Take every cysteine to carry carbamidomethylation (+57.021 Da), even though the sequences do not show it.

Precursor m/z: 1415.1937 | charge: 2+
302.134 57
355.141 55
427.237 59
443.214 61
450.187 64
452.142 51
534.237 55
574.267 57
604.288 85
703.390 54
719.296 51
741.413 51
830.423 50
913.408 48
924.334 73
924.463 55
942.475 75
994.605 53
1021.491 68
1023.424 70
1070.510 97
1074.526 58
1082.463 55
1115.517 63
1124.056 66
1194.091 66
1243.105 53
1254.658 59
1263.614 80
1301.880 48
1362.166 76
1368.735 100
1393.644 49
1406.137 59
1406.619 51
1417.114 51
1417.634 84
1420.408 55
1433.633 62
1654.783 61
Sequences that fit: {"AELEKEEIQLALEEAESALEQEEAK": "weak, 60%", "something unlisted": "weak, 40%"}
Observed mass: 2828.373 Da
Annotated peaks: 604.288 is y5, 1194.091 is y21(2+), 443.214 is b4, 942.475 is b8, 1254.658 is b11, 1115.517 is y10-H2O, 924.463 is b8-H2O

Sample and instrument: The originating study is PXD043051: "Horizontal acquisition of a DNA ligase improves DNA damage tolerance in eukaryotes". Taxon: Adineta vaga. Sample details: material: whole animal soluble protein extract. Enzyme: trypsin. Analysis was carried out on timsTOF Pro.